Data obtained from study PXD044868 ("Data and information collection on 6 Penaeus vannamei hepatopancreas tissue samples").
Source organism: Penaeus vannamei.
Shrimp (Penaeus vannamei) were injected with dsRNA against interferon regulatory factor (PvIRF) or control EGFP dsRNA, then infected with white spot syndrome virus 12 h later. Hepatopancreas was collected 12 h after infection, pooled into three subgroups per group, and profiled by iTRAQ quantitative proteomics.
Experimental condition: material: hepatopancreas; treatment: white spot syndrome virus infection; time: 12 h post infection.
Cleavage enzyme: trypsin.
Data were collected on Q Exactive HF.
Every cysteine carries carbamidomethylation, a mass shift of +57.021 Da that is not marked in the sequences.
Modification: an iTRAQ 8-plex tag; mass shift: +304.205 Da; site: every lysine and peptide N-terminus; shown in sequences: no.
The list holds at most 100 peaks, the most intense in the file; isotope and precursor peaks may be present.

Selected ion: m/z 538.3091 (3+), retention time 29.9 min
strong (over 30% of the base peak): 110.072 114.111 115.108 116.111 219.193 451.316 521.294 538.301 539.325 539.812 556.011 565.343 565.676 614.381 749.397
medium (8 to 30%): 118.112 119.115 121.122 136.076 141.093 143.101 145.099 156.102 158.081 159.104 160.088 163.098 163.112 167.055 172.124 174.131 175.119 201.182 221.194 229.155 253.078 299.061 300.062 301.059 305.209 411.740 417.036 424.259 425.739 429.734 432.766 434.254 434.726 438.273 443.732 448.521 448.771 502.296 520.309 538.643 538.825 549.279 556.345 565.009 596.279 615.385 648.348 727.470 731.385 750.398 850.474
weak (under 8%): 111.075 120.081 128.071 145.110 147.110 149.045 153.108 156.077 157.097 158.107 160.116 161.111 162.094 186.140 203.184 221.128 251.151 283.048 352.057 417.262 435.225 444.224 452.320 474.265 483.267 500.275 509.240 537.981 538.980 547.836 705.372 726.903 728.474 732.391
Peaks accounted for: 110.072 [immonium H], 115.108 [tag reporter], 116.111 [tag reporter], 114.111 [tag reporter], 614.381 [y2], 451.316 [y1], 749.397 [b4], 549.279 [b2], 118.112 [tag reporter], 443.732 [b5(2+)], 731.385 [b4-18], 121.122 [tag reporter], 119.115 [tag reporter], 727.470 [y3], 648.348 [b3], 434.726 [b5-18(2+)], 615.385 [y2 13C], 136.076 [immonium Y], 750.398 [b4 13C], 434.254 [b1], 432.766 [y4(2+)], 732.391 [b4-18 13C], 728.474 [y3 13C], 452.320 [y1 13C], 500.275 [b6(2+)], 111.075 [immonium H 13C], 435.225 [b5-18(2+) 13C]
Top hit: EDVTHLYK
ID confidence: almost certain, 99%
Mods: only the fixed ones
Formula: C59[13C]14H117N17[15N]2O21
Precursor error: -1.7 ppm
Backbone bonds with an ion: 7 of 7
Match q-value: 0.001